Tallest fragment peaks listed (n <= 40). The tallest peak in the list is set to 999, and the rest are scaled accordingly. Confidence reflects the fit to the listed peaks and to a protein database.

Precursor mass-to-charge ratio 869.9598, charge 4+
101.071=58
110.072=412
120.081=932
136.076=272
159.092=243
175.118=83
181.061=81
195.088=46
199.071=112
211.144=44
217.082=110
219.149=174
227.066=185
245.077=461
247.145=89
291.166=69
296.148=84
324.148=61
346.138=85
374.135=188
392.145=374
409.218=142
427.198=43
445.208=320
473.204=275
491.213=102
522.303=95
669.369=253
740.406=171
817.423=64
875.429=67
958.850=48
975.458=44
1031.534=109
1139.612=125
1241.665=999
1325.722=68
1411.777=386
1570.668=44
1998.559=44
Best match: EDFVLPGYRDVPQLIWHGLPLYQAFLFSR
P(correct): 90%
Modifications: none | Theoretical neutral mass: 3475.8081 Da | Precursor neutral mass: 3475.810 Da | Residues whose order the peaks leave open: E1-D2, L5-H17, G18-L19, P20-L21, Y22-Q23, F27-S28
Annotated peaks:
101.071=58 <Imm-Q>
110.072=412 <Imm-H>
120.081=932 <Imm-F>
136.076=272 <Imm-Y>
159.092=243 <Imm-W>
175.118=83 <y1>
181.061=81 <unassigned>
195.088=46 <int(HG)>
199.071=112 <unassigned>
211.144=44 <int(LP)>
217.082=110 <a2>
219.149=174 <int(FV-CO)>
227.066=185 <b2-H2O>
245.077=461 <b2>
247.145=89 <int(FV)>
291.166=69 <unassigned>
296.148=84 <int(WH-CO)>
324.148=61 <int(WH)>
346.138=85 <unassigned>
374.135=188 <b3-H2O>
392.145=374 <b3>
409.218=142 <y3>
427.198=43 <unassigned>
445.208=320 <unassigned>
473.204=275 <b4-H2O>
491.213=102 <b4>
522.303=95 <y4>
669.369=253 <y5>
740.406=171 <y6>
817.423=64 <unassigned>
875.429=67 <unassigned>
958.850=48 <unassigned>
975.458=44 <unassigned>
1031.534=109 <y8>
1139.612=125 <unassigned>
1241.665=999 <y10>
1325.722=68 <unassigned>
1411.777=386 <y12>
1570.668=44 <unassigned>
1998.559=44 <unassigned>

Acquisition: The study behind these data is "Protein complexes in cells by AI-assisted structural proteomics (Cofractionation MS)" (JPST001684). Organism: Bacillus subtilis subsp. subtilis str. 168. Digestion was done with trypsin. MS used: Q Exactive.